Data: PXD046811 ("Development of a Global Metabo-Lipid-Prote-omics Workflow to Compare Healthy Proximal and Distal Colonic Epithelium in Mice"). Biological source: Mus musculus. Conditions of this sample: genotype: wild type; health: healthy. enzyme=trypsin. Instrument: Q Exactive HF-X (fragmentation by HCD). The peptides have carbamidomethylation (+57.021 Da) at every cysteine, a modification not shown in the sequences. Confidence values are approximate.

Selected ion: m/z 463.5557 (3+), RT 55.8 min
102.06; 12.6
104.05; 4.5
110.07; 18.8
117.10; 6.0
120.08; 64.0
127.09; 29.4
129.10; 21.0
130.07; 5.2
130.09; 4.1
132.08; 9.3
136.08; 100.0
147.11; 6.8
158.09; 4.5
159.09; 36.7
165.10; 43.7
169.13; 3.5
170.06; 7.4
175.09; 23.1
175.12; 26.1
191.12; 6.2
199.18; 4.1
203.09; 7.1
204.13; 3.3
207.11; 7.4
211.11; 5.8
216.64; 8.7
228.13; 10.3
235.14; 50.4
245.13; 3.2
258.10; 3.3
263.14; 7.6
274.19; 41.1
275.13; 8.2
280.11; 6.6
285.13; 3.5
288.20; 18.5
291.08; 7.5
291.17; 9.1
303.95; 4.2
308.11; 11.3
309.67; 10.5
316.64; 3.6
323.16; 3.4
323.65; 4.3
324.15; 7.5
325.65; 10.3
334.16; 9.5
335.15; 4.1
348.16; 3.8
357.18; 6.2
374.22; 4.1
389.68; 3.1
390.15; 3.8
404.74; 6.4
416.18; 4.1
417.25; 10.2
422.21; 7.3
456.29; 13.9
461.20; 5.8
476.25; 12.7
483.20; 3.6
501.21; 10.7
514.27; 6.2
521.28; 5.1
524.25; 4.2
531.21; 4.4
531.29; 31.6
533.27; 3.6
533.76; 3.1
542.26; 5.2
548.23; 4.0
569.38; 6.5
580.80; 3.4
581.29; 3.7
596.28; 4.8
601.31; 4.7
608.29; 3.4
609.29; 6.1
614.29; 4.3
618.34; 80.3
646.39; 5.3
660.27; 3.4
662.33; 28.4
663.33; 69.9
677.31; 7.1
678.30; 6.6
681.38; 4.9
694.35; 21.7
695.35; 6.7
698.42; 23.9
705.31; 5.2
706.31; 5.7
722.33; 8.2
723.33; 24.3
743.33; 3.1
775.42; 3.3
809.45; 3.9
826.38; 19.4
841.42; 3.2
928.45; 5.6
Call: WHHSFYNELR (99%)
Mods: none
Monoisotopic mass: 1387.6422 Da
Bonds covered: 8 of 9
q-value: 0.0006
Measured neutral mass: 1387.645 Da
Peptide ends: one end was not made by the enzyme
Peak labels:
mz,ion
175.12,y1
288.20,y2
417.25,y3
531.29,y4
694.35,y5
841.42,y6
928.45,y7
533.27,y8++
324.15,b2
461.20,b3
548.23,b4
348.16,b5++
158.09,y1-NH3
514.27,y4-NH3
677.31,y5-NH3
524.25,y8-H2O++
357.18,internal NEL
102.06,immonium E
110.07,immonium H
120.08,immonium F
136.08,immonium Y
159.09,immonium W